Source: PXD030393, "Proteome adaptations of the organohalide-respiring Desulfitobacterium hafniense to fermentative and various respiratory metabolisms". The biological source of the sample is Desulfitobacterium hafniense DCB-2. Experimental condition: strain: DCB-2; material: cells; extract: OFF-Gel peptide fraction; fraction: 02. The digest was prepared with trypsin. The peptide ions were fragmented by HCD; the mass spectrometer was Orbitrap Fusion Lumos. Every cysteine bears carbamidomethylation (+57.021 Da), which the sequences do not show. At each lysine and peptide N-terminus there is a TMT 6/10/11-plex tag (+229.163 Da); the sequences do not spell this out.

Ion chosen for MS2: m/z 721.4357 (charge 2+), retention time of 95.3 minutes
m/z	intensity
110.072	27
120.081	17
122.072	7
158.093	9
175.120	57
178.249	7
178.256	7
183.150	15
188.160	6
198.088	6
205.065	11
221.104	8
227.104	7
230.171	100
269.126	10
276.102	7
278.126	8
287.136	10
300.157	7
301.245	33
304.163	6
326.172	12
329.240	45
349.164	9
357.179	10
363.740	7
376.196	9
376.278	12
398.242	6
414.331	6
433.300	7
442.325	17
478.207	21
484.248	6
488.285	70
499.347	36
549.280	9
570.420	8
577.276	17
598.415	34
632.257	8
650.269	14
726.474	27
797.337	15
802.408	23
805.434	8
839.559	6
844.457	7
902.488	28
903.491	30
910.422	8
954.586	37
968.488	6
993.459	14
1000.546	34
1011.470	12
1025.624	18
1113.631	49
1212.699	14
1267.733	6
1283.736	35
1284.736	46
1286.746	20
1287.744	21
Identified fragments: y1-NH3 158.093, y1 175.120, whole tag 230.171, y2-NH3 287.136, internal-LDA 300.157, a1 301.245, y2 304.163, b1 329.240, internal-QLD 357.179, internal-IGVQ 398.242, a2 414.331, b2 442.325, y4 488.285, b3 499.347, a4 570.420, b4 598.415, b5 726.474, b6 839.559, y7 844.457, b7 954.586, y9 1000.546, b8 1025.624, y10 1113.631
Putative IDs:
#1 VIGVQLDAIER, secure, 99%
Mods: only the fixed ones; Chemical formula: C61[13C]4H113N16[15N]O19; Error: +4.5 ppm; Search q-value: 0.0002; Protein: Carbamoyl-phosphate synthase, large subunit (Dhaf_0352, B8G1P6); Position in protein: 115-125; Measured neutral mass: 1440.857 Da; Stretches of unproven order: none